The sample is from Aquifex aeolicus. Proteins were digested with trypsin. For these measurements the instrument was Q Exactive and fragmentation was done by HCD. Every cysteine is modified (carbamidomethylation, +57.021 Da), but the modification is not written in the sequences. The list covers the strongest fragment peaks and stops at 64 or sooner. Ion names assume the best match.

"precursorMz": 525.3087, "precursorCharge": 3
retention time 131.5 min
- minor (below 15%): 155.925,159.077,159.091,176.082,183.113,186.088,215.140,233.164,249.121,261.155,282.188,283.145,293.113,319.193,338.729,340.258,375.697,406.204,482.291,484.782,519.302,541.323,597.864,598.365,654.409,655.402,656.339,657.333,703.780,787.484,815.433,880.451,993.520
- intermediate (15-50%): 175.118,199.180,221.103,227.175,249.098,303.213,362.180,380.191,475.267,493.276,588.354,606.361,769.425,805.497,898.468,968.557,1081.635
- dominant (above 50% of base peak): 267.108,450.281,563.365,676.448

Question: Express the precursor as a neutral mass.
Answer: It is 1572.904 Da, since (m/z − 1.00728) × 3 gives that value.

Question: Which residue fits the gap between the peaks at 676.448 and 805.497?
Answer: The residue mass of glutamate (E) is 129.043, which matches the gap of 129.049.

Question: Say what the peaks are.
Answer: 450.281 = y3+, 563.365 = y4+, 676.448 = y5+, 267.108 = b2+, 249.098 = b2-H2O+, 175.118 = y1+, 805.497 = y6+, 606.361 = b5+, 380.191 = b3+, 199.180 = internal LL-CO, 475.267 = b4-H2O+, 968.557 = y7+, 227.175 = internal LL, 898.468 = b7+, 493.276 = b4+, 362.180 = b3-H2O+, 303.213 = y2+, 588.354 = b5-H2O+, 1081.635 = y8+, 769.425 = b6+, 338.729 = y5++, 293.113 = internal YE, 519.302 = p-H2O+++, 541.323 = y8++, 484.782 = y7++, 282.188 = y4++, 654.409 = y10++, 598.365 = y9++ isotope, 597.864 = y9++, 880.451 = b7-H2O+, 340.258 = internal LLL, 482.291 = y11+++, 787.484 = y6-H2O+

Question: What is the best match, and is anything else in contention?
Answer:
#1 EHLLLYELIFKR [0.99]